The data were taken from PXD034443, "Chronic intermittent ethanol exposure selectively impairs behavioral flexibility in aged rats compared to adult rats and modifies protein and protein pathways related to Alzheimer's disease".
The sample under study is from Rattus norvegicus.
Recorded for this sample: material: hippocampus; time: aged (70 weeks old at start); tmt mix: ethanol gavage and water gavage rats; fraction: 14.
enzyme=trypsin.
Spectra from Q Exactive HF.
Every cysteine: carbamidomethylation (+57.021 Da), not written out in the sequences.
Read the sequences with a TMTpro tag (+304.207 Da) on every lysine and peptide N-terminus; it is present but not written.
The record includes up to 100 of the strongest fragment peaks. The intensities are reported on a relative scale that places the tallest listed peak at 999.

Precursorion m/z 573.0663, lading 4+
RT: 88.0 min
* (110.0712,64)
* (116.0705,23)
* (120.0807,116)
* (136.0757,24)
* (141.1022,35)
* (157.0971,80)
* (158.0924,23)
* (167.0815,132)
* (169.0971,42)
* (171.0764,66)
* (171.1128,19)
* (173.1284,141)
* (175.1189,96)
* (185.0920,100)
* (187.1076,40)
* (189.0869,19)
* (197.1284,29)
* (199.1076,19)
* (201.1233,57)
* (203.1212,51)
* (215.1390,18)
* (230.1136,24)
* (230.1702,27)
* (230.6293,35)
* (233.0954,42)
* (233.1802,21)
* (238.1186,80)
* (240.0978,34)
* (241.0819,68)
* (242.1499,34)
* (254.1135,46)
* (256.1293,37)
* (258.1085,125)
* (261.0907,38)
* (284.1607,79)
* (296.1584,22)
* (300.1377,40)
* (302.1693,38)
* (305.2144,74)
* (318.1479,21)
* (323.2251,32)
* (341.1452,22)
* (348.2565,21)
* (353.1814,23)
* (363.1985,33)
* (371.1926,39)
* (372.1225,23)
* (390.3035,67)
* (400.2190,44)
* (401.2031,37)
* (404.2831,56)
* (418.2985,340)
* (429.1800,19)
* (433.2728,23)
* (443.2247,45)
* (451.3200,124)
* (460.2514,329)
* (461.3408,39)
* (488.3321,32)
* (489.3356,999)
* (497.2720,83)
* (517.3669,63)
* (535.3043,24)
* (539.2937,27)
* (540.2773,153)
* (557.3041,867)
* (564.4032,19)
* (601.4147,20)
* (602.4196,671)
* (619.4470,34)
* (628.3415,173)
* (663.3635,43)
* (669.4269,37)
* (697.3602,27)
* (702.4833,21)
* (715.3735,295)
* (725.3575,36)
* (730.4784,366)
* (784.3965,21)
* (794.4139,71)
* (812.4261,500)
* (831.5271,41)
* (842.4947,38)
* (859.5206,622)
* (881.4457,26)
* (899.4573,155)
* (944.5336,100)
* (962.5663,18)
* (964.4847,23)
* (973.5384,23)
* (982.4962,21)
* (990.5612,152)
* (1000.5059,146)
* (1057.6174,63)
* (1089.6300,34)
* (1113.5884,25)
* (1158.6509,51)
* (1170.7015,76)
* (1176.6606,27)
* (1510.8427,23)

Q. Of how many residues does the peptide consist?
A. Number of residues: 19.

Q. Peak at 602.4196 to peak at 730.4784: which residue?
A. Measured gap 128.0588 versus residue mass 128.0586: a match to glutamine (Q).

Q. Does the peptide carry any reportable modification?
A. None to report.

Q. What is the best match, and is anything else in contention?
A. {"LAIQEMVSLTSPSAPPTSR": "99%"}

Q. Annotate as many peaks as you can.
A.
489.3356 b2
557.3041 y5
602.4196 b3
859.5206 b5
812.4261 y8
730.4784 b4
418.2985 b1
460.2514 y4
715.3735 y7
628.3415 y6
899.4573 y9
540.2773 y5-NH3
990.5612 b6
1000.5059 y10
173.1284 int SL-CO
167.0815 int SP-H2O
258.1085 int QE
185.0920 int SP
175.1189 y1
157.0971 int SP-CO
238.1186 int PSA-H2O
284.1607 int SLT-H2O
305.2144 whole tag
794.4139 y8-H2O
390.3035 a1
171.0764 int TS-H2O
201.1233 int SL
1158.6509 b8-H2O
443.2247 y4-NH3
169.0971 int AP
233.0954 int EM-CO
831.5271 a5
300.1377 int MVS-H2O
187.1076 int VS
461.3408 a2
371.1926 int IQE
261.0907 int EM
302.1693 int SLT
842.4947 b5-NH3
256.1293 int PSA
141.1022 int AP-CO
230.6293 y4 2+
1089.6300 b7
242.1499 int IQ
240.0978 int QE-H2O
363.1985 y3
197.1284 int LT-H2O
1176.6606 b8
697.3602 y7-H2O
539.2937 y5-H2O
881.4457 y9-H2O
1113.5884 y11
230.1136 int QE-CO
973.5384 b6-NH3
353.1814 int PSAP
158.0924 y1-NH3
296.1584 int PPT
982.4962 y10-H2O
702.4833 a4
318.1479 int MVS
189.0869 int TS
171.1128 int PT-CO
199.1076 int PT
215.1390 int LT
962.5663 a6

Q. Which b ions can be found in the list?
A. b1, b2, b3, b4, b5, b6, b7 and b8.

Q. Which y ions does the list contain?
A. y1, y3, y4, y5, y6, y7, y8, y9, y10 and y11.

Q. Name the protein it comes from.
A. Liprin-alpha-4 (Ppfia4, Q91Z80), residues 746 to 764; the same sequence is also encoded elsewhere (other genes: 1).